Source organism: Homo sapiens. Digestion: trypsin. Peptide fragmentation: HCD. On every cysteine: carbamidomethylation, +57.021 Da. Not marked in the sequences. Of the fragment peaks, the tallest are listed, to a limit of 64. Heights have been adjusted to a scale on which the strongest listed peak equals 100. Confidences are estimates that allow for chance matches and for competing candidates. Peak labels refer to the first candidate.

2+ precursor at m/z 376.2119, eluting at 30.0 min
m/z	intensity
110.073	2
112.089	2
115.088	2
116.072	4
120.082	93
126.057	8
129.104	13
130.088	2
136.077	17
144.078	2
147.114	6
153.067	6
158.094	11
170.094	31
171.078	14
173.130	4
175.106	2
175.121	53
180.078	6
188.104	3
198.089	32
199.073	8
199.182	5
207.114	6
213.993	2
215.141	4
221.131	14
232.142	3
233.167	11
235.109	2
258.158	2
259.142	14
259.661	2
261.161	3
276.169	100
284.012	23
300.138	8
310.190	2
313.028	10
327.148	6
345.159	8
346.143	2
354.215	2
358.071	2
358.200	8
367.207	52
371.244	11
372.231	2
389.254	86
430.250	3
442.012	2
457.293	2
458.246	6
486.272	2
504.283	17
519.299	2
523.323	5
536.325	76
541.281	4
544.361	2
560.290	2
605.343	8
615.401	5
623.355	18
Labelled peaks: 175.121 y1 +R, 276.169 y2 +T, 389.254 y3 +L, 536.325 y4 +F, 623.355 y5 +S, 158.094 y1-17, 258.158 y2-18, 259.142 y2-17, 371.244 y3-18, 372.231 y3-17, 519.299 y4-17, 259.661 y4-18^2, 605.343 y5-18, 198.089 b2-18, 199.073 b2-17, 345.159 b3-18, 346.143 b3-17, 458.246 b4-18, 188.104 a2, 367.207 prec-18^2, 207.114 int(SF-28), 215.141 int(LT), 233.167 int(FL-28), 235.109 int(SF), 261.161 int(FL), 112.089 imm R-17, 120.082 imm F
Call: QSFLTR 99%
Mods: none
Chemical formula: C33H54N10O10
Error: +9.0 ppm
Explained intensity: 71%
Cleavages seen: 5 of 5
From protein: ER membrane protein complex subunit 3 (EMC3, Q9P0I2)
Order not fixed by the main ion series: none